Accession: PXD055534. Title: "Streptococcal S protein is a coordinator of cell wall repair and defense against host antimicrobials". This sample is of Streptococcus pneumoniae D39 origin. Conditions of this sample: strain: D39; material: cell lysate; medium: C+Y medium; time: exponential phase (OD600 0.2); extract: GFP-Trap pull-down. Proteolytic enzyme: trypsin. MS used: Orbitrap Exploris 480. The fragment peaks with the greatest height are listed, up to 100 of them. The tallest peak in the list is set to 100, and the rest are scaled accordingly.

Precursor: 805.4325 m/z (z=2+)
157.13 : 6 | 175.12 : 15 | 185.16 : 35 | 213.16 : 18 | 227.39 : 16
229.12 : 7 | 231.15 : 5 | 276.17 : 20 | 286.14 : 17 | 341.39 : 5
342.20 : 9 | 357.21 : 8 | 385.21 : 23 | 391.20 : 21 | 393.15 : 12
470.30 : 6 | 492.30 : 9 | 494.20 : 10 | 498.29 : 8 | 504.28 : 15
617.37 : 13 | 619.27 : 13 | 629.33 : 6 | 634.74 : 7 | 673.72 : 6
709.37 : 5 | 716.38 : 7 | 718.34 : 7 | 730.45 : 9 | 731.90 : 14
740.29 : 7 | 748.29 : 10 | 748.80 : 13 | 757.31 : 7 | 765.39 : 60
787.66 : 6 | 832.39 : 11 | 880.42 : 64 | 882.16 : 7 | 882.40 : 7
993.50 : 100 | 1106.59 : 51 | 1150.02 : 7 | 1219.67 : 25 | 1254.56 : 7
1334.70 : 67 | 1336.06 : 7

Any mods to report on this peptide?
Nope.

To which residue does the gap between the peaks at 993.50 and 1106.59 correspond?
Observed 113.09, residue mass 113.08, matched to leucine or isoleucine (L/I).

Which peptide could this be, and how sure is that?
FKDLLLDGSEFGIR
ID confidence: confident
Competing matches: none

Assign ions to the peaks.
y1 at 175.12 | int(DL) at 229.12 | b2 at 276.17 | int(LDG) at 286.14 | int(DLL) at 342.20 | int(KDL) at 357.21 | b3 at 391.20 | int(KDLL) at 470.30 | y4 at 492.30 | b4 at 504.28 | b5 at 617.37 | b13-H2O++ at 709.37 | b6 at 730.45 | y13++ at 731.90 | y7 at 765.39 | y8 at 880.42 | y9 at 993.50 | y10 at 1106.59 | y11 at 1219.67 | y12 at 1334.70

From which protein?
Glucose-1-phosphate thymidylyltransferase (cps2L, Q9ZIH6), residues 61 to 74.

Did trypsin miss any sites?
1 left uncut: after K2.

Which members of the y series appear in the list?
y1, y4, y7, y8, y9, y10, y11, y12 and y13.

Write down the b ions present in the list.
b2, b3, b4, b5 and b6.